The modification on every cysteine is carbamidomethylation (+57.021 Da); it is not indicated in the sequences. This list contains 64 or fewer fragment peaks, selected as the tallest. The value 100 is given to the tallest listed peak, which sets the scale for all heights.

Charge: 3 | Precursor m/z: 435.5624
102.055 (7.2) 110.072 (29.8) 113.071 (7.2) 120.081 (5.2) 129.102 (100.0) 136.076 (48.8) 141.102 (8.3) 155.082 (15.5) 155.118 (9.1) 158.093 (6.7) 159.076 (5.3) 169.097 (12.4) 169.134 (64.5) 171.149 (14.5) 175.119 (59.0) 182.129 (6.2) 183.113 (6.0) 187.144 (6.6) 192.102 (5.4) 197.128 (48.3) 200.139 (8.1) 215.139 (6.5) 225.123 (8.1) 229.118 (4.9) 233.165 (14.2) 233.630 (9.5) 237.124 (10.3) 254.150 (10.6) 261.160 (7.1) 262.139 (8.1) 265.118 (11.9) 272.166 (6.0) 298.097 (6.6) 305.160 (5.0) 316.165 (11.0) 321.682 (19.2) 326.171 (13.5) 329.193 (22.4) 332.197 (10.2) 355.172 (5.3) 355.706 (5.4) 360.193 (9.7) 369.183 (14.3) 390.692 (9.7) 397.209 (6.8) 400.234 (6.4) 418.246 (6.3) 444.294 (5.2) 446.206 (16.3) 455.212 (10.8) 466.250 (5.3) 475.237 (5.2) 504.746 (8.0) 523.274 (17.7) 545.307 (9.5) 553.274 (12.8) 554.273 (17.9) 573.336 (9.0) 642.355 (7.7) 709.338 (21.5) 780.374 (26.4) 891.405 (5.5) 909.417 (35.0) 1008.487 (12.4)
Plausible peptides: {"KAPVEAGEGHGPR": "confident, 99%"}
Formula: C55H89N19O18; Share of listed intensity explained: 42%; Cleavages seen: 9 of 12; Protein match: HECT-type E3 ubiquitin transferase (CHLRE_12g548100v5, A0A2K3D6D9); Location: 373-385; Organism: Chlamydomonas reinhardtii; Neutral mass: 1303.665 Da; Stretches of unproven order: K1-A2, G7-E8, G11-P12
Fragment matches: 102.055: E immonium, 110.072: H immonium, 158.093: y1-NH3+, 175.119: y1+, 182.129: b2-H2O+, 183.113: b2-NH3+, 200.139: b2+, 233.630: y4++, 254.150: b5-H2O++, 262.139: y5++, 326.171: internal PVE, 329.193: y3+, 355.172: y7++, 369.183: y11+++, 390.692: y8++, 397.209: internal APVE, 446.206: y9-H2O++, 455.212: y9++, 466.250: y4+, 504.746: y10++, 523.274: y5+, 553.274: y11++, 709.338: y7+, 780.374: y8+, 891.405: y9-H2O+, 909.417: y9+, 1008.487: y10+

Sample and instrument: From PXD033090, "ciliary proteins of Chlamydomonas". In terms of species, the sample is from Chlamydomonas reinhardtii. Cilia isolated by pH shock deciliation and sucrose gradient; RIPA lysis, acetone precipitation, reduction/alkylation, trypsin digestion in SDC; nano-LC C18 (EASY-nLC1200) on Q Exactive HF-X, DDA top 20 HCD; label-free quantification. Sample conditions: strain: 21gr (CC-1690, mt+); genotype: wild type; material: cilia. Digest: trypsin. Which fragmentation method? HCD.